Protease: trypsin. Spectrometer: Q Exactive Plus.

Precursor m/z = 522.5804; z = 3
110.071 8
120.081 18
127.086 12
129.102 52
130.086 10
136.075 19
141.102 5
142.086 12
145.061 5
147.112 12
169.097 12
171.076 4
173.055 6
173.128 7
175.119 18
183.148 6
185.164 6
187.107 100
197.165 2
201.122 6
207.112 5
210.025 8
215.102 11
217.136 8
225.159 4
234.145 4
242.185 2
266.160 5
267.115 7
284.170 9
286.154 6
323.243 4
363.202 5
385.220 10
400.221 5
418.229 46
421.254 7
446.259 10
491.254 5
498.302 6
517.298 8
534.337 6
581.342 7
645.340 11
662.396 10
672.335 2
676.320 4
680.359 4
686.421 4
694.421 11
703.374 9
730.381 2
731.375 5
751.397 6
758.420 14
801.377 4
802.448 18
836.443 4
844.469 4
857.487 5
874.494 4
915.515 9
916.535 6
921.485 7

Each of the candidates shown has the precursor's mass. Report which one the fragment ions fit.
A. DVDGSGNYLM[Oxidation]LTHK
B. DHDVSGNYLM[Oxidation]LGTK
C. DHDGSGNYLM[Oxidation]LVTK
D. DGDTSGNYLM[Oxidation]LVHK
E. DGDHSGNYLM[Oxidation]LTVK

A (DVDGSGNYLM[Oxidation]LTHK). In terms of matched b and y ions, the counts are 9 for A, 1 for B, 1 for C, 3 for D and 2 for E.

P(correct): 99%
Peak assignments: 110.071: H immonium | 129.102: y1-H2O+ | 130.086: y1-NH3+ | 136.075: Y immonium | 147.112: y1+ | 187.107: a2+ | 215.102: b2+ | 266.160: y2-H2O+ | 284.170: y2+ | 385.220: y3+ | 498.302: y4+ | 581.342: y5-CH4SO+ | 645.340: y5+ | 676.320: y12++ | 694.421: y6-CH4SO+ | 758.420: y6+ | 857.487: y7-CH4SO+ | 921.485: y7+